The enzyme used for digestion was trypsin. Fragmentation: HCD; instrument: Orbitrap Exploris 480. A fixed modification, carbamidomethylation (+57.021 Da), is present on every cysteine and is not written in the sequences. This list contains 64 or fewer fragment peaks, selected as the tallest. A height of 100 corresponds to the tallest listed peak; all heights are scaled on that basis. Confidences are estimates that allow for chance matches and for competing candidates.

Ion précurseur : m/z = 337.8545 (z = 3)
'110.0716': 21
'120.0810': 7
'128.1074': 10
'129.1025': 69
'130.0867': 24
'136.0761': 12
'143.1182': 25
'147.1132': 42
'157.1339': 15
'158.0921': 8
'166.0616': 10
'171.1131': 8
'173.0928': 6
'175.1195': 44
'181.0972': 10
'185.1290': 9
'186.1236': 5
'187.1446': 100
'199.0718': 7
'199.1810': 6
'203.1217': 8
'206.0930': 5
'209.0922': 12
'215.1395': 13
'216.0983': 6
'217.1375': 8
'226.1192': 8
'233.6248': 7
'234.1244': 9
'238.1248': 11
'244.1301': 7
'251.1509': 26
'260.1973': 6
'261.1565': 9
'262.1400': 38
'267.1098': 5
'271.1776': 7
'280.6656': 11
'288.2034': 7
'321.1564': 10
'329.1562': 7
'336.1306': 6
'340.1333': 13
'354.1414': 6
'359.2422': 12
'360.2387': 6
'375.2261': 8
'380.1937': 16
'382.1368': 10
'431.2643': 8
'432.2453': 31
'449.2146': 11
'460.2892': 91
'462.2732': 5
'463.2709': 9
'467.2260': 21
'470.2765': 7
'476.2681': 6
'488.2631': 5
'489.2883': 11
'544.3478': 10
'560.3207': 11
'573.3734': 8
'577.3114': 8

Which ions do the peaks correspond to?
y1 +K 147.1132
y2 +D 262.1400
y3 +L 375.2261
y4 +G 432.2453
b2 +IH 251.1509
b3 +E 380.1937
b4 +S 467.2260
y1-H2O 129.1025
y1-NH3 130.0867
y2-H2O 244.1301
b4-H2O 449.2146
internal-HES-H2O 336.1306
internal-HES 354.1414
imm. H 110.0716

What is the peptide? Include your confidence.
IHESLGLDK (confidence 99%)

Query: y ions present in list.
y1, y2, y3 and y4.